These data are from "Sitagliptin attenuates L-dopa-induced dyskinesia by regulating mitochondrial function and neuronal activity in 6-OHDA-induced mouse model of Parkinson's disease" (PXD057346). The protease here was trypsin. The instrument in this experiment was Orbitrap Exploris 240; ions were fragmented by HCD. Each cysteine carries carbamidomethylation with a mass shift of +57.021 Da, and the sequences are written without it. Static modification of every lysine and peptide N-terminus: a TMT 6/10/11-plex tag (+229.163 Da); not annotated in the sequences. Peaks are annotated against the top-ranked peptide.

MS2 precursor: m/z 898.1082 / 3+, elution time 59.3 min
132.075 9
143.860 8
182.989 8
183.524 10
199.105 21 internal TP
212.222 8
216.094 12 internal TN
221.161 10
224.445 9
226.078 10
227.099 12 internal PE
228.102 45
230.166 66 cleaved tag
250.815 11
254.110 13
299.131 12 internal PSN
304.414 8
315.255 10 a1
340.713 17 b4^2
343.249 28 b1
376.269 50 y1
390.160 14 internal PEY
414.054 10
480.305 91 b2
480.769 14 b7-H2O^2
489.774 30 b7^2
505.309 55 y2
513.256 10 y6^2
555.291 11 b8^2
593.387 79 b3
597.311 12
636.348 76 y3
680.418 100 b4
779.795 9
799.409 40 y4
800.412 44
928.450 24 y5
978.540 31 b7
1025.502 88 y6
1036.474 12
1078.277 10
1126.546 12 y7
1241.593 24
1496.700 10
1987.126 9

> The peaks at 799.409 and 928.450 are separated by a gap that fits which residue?
The gap equals 129.041 and corresponds to glutamate (E), which has a residue mass of 129.043.

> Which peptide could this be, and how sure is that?
LHISPSNMTNQNTPEYMEK [confident]